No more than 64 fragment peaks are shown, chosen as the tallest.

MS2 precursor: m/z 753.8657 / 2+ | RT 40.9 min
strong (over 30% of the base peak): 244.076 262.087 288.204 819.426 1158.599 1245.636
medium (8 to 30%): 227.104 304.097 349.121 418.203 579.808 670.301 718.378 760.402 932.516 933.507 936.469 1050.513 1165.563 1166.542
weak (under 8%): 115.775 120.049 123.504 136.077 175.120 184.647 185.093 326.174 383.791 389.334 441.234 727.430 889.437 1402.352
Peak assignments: y1 = 175.120, y2 = 288.204, y6 = 718.378, y7 = 819.426, y8 = 932.516, y10 = 1158.599, y10^2 = 579.808, y11 = 1245.636, b3 = 262.087, b4 = 349.121, b3-18 = 244.076, internal SP = 185.093, internal PE = 227.104, internal PEIT = 441.234
Best hit: GGM(+15.99)SPEITSLDDIR
Assignment confidence: 99%
Not ruled out: nothing close
Calculated monoisotopic mass: 1505.7032 Da | Mass error: +9.1 ppm | Intensity explained: 73%

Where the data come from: The sample was sourced from Homo sapiens. These are HCD spectra.